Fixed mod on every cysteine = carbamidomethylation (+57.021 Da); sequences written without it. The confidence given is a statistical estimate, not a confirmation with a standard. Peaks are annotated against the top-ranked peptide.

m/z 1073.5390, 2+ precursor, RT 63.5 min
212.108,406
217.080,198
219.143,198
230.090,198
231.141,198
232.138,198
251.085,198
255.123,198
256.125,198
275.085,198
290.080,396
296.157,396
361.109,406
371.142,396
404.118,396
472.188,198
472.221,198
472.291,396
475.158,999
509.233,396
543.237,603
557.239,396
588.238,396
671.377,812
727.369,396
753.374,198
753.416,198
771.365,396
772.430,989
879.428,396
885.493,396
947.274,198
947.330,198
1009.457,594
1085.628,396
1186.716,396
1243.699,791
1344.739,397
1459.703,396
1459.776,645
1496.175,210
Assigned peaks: b3+ 275.085, internal CE 290.080, b4+ 404.118, b5+ 475.158, b6+ 588.238, y7+ 671.377, y8+ 772.430, y9+ 885.493, y11+ 1085.628, y13+ 1243.699, y14+ 1344.739, y15+ 1459.776
Sequence: GGCEAIVDTGTSLITGPAAEVK - confident
Mods: only the fixed ones; Formula: C90H152N24O34S; Monoisotopic mass: 2145.0623 Da; Mass error: +0.5 ppm; Intensity explained: 43%; Bonds covered: 11 of 21; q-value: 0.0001

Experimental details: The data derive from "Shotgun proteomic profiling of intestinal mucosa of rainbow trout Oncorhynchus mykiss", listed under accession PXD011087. The sample material stems from Oncorhynchus mykiss. Sample details: material: posterior intestinal mucosa; treatment: Yersinia ruckeri biotype 1 (CSF007-82) bath exposure; time: 3 days post exposure; extract: FASP tryptic digest. Digestion protease: trypsin. Tandem mass spectra were obtained on TripleTOF 5600.